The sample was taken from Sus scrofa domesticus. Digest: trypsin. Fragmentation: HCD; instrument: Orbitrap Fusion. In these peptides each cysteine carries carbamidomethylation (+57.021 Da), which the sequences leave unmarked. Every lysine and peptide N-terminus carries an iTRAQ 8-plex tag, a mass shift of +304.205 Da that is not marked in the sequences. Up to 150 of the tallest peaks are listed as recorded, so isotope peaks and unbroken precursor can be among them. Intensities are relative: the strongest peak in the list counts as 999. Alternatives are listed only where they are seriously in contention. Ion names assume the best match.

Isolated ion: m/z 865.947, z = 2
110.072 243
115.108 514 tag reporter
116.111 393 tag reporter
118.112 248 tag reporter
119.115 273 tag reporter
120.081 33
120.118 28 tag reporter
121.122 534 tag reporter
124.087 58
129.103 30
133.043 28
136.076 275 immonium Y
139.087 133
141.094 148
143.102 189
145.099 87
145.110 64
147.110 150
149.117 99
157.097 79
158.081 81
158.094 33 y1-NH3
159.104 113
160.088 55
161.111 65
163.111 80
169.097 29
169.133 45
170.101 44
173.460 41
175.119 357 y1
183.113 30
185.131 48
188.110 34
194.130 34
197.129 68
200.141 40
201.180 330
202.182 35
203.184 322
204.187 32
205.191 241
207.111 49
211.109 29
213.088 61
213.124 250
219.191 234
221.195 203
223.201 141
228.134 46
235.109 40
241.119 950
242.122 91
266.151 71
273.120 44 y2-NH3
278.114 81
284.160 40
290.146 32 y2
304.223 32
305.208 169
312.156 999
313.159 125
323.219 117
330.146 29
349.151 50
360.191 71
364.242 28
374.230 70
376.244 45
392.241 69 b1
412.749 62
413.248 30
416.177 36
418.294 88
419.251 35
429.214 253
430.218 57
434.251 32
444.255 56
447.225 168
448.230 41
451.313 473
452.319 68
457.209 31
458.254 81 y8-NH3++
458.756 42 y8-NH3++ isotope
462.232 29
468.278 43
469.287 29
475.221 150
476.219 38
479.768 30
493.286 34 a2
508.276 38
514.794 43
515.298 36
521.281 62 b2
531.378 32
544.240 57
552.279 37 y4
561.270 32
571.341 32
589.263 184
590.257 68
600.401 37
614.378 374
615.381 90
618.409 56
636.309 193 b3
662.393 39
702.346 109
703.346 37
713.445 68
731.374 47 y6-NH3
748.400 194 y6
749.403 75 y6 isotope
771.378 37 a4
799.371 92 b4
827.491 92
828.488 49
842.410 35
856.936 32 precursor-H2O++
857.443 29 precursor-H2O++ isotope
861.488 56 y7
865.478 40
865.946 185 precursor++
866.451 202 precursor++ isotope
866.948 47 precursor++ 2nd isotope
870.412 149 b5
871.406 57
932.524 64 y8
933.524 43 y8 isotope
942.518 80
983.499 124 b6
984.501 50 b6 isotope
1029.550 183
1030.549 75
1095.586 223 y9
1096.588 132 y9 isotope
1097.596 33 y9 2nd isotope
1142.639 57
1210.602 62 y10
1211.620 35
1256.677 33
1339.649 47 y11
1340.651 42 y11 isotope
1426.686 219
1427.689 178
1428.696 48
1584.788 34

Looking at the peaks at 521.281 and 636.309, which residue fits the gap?
Observed 115.028, residue mass 115.027, matched to aspartate (D).

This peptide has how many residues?
12 residues in total.

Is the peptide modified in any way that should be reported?
No reportable modification.

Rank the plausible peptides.
SEDYALPVYVDR, probability 99%

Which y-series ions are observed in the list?
y1, y2, y4, y6, y7, y8, y9, y10 and y11.

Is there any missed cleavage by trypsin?
Zero.